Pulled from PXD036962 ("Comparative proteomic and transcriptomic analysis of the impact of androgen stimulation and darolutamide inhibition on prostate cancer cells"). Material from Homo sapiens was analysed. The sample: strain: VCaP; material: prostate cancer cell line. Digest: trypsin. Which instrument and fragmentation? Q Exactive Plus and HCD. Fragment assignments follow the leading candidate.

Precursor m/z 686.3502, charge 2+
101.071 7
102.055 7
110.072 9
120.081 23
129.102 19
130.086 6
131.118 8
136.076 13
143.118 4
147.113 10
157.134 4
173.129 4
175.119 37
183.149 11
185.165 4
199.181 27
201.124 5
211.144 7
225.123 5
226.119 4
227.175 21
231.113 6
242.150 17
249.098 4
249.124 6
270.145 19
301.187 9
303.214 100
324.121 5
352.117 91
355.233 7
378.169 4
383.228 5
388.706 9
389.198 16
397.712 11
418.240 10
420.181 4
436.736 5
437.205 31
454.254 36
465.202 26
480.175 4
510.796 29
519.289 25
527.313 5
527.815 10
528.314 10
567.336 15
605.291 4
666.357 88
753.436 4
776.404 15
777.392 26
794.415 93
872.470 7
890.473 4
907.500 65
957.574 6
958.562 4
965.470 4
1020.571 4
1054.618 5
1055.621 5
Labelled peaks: 175.12: y(1) +R, 303.21: y(2) +K, 418.24: y(3) +D, 519.29: y(4) +T, 666.36: y(5) +F, 794.42: y(6) +Q, 397.71: y(6)(2+), 907.50: y(7) +L, 454.25: y(7)(2+), 510.80: y(8)(2+) +L, 567.34: y(9)(2+) +L, 352.12: b(3) +SC(+47.98)L, 465.20: b(4) +L, 776.40: y(6)-H2O, 777.39: y(6)-NH3, 388.71: y(6)-H2O(2+), 389.20: y(6)-NH3(2+), 890.47: y(7)-NH3, 324.12: a(3), 437.21: a(4), 199.18: int. LL-CO, 227.18: int. LL, 231.11: int. FT-H2O, 242.15: int. LQ, 249.12: int. FT, 355.23: int. LLQ, 378.17: int. C(+47.98)LL, 101.07: Q immonium, 120.08: F immonium
Sequences that fit:
1. SC(+47.98)LLLQFTDKR (confidence 0.90)
PTMs: trioxidation on C2
Precursor error: -0.4 ppm
Explained intensity: 78%
Bonds covered: 9 of 10
Residues the ladder does not order: S1-C2